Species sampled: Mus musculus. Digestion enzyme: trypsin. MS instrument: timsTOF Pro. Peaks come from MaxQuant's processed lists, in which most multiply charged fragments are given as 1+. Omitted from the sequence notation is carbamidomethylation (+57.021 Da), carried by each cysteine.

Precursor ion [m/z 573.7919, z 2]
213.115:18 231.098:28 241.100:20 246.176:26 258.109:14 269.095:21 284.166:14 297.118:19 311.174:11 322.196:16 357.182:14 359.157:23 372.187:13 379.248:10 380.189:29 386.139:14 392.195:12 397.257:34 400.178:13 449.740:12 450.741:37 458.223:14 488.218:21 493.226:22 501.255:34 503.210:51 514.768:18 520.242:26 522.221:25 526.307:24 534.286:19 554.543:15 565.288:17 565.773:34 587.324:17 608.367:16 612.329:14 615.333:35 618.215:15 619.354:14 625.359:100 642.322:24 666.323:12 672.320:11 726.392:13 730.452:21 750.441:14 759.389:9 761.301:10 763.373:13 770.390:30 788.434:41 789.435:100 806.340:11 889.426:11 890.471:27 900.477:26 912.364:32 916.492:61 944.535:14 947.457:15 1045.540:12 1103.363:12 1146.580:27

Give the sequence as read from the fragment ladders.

From precursor m/z 573.7919 and charge 2+, the neutral mass comes to 1145.569 Da.

y series, reading in from the C-terminus, initial value water plus a proton (19.018):
y ion 397.257: +378.239 = an unresolved gap
y ion 526.307: +129.050 = E
y ion 788.434: +262.127 = a gap that could be V + Y
y ion 916.492: +128.058 = Q
y ion 1045.540: +129.048 = E
Delta mass, final y ion to intact peptide (MH+): 101.04 = T

b series, reading in from the N-terminus, initial value a proton (1.007):
b2 231.098: +230.091 = a gap that could be E + T, or M + V
b3 359.157: +128.059 = Q
b4 522.221: +163.064 = Y

From b 522.221, y 526.307 and the neutral mass: 99.06 = V

What the steps support is TEQYVE<378.239>; they leave the rest open.

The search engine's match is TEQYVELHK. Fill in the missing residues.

LHK accounts for the 378.239 gap (calc. 378.238).
Total: 1145.572 Da calculated, 1145.569 Da from the precursor.

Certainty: 99%
Fragment annotation: b2 = 231.098, b3 = 359.157, y3-H2O = 379.248, y3 = 397.257, y7-H2O^2 = 449.740, int(EQYV) = 520.242, b4 = 522.221, y4 = 526.307, prec-NH3^2 = 565.288, y6 = 788.434, y7 = 916.492, y8 = 1045.540, prec = 1146.580